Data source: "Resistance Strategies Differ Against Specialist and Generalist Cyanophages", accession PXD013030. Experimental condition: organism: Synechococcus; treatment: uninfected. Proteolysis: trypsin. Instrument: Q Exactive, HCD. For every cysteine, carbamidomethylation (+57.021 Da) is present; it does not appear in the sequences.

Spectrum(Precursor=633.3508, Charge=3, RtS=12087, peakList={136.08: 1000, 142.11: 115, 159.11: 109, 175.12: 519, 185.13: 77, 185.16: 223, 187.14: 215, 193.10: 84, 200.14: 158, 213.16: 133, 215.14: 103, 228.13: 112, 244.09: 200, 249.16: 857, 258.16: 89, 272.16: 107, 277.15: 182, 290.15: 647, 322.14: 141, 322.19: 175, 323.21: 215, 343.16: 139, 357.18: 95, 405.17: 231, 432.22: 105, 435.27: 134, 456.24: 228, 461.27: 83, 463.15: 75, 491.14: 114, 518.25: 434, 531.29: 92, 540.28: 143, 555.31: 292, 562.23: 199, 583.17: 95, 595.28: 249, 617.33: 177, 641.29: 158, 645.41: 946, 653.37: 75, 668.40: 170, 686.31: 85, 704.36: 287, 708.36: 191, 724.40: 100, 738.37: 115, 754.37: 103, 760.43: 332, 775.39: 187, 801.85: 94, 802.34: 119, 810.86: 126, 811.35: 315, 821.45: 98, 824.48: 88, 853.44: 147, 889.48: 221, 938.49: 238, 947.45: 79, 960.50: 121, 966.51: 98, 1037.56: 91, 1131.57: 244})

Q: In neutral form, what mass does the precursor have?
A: The expression (m/z − 1.00728) × 3 evaluates to 1897.031 Da.

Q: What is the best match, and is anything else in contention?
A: VLDQVIVGNAEDPLLFR
P(correct): 99%

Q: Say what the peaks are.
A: {"y1": 175.12, "y2": 322.19, "y3": 435.27, "y5": 645.41, "y5²⁺": 323.21, "y6": 760.43, "y7": 889.48, "b2": 213.16, "b4": 456.24, "b5": 555.31, "b6": 668.40, "b8": 824.48, "a2": 185.16, "int DQV": 343.16, "int LDQ": 357.18}